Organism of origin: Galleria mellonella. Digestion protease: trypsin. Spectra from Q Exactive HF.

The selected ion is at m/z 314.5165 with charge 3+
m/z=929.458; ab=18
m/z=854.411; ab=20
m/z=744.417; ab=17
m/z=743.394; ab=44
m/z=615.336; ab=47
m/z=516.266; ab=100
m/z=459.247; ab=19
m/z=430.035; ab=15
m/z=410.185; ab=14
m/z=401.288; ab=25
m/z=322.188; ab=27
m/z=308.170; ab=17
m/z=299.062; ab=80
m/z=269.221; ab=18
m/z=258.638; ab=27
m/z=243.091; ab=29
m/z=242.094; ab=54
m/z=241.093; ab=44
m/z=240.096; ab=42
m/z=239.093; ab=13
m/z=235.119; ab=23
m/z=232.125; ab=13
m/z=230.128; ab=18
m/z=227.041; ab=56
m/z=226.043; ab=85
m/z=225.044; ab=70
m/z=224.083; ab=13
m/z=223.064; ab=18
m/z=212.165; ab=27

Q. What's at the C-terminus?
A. Arginine (R)

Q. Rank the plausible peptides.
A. VVGAVGHFR (0.99)

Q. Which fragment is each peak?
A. {"y3++": 230.128, "y4++": 258.638, "y5++": 308.170, "y2": 322.188, "y3": 459.247, "y4": 516.266, "y5": 615.336, "y7": 743.394}

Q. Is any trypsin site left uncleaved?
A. No, none.

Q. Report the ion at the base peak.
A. The ion observed at m/z 516.266 is y4. It represents the last 4 residues (GHFR), charge 1+.

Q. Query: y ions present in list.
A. y2, y3, y4, y5 and y7.